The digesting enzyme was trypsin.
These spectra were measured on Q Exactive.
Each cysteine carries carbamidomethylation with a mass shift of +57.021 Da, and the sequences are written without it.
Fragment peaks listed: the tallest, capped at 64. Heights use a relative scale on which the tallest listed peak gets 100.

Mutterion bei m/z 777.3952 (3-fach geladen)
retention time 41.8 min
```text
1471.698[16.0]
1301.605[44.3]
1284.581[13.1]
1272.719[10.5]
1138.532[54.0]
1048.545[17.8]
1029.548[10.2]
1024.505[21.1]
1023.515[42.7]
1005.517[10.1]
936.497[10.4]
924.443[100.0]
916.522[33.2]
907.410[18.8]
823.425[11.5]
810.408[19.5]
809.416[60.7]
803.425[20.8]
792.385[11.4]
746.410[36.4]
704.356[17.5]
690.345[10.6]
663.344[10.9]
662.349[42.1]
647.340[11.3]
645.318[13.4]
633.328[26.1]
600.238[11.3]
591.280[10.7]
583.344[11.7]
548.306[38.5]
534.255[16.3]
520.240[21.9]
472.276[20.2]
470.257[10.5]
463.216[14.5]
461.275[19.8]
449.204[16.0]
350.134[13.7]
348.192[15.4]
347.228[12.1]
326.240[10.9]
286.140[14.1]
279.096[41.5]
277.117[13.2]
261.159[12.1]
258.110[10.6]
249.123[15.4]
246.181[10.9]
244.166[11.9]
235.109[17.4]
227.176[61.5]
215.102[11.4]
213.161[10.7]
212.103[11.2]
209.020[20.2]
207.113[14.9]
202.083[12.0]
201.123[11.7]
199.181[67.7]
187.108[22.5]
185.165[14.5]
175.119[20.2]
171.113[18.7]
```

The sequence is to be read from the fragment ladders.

The neutral mass of the precursor (m/z 777.3952, 3+) is 2329.164 Da.

From a start of water plus a proton (19.018), the y ions read from the C-terminal end:
y2 246.181: +227.163 = a mass that would fit K + V
y3 347.228: +101.047 = T
y4 461.275: +114.047 = N
y5 548.306: +87.031 = S
y6 662.349: +114.043 = N
y7 809.416: +147.067 = F
y8 924.443: +115.027 = D
y9 1023.515: +99.072 = V
y10 1138.532: +115.017 = D
y11 1301.605: +163.073 = Y
y13 1471.698: +170.093 = a mass that would fit A + V, or G + L/I
Beyond the last y ion, up to the whole peptide (MH+): 858.47 = an open gap

b series, read from the N-terminus, beginning at a proton (1.007):
b2 227.176: +226.169 = a gap consistent with L/I + L/I
b3 326.240: +99.064 = V
b ion 583.344: +257.104 = a mass that would fit A + W, or E + Q
b ion 746.410: +163.066 = Y
b ion 916.522: +170.112 = a mass that would fit A + V, or G + L/I

b 746.410 plus y 1471.698 differs from the neutral mass plus two protons by 113.07 = L/I
b 916.522 plus y 1471.698 differs from the neutral mass plus two protons by 57.04 = G
b 916.522 plus y 1301.605 differs from the neutral mass plus two protons by 113.05 = L/I

Combined: (226.169 Da)V(257.104 Da)YLGLYDVDFNSNT(227.163 Da). These steps give only the mass of each gap. Each L may be isoleucine.

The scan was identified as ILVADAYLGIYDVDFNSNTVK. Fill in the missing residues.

226.169 Da is IL, whose residues add up to 226.168.
257.104 Da is ADA, whose residues add up to 257.101.
227.163 Da is VK, whose residues add up to 227.163.
The peptide's calculated mass is 2329.184 Da.

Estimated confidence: very likely, 90%
Fragment ions: y8 = 924.44 | a2 = 199.18 | b2 = 227.18 | y7 = 809.42 | y10 = 1138.53 | y11 = 1301.61 | y9 = 1023.52 | y6 = 662.35 | int. YD = 279.10 | y5 = 548.31 | b7 = 746.41 | b9 = 916.52 | int. DV-CO = 187.11 | y4 = 461.28 | y8-NH3 = 907.41 | int. VA = 171.11 | int. AY = 235.11 | int. GIYD = 449.20 | y13 = 1471.70 | int. AYL = 348.19 | int. AY-CO = 207.11 | int. DAYL = 463.22 | int. LV-CO = 185.17 | int. VAD = 286.14 | int. DAY = 350.13 | y6-NH3 = 645.32 | y11-NH3 = 1284.58 | y3 = 347.23 | int. NS = 202.08 | b6 = 583.34 | int. TV = 201.12 | int. DV = 215.10 | y7-NH3 = 792.39 | b3 = 326.24 | y2 = 246.18 | int. LV = 213.16 | int. ADA = 258.11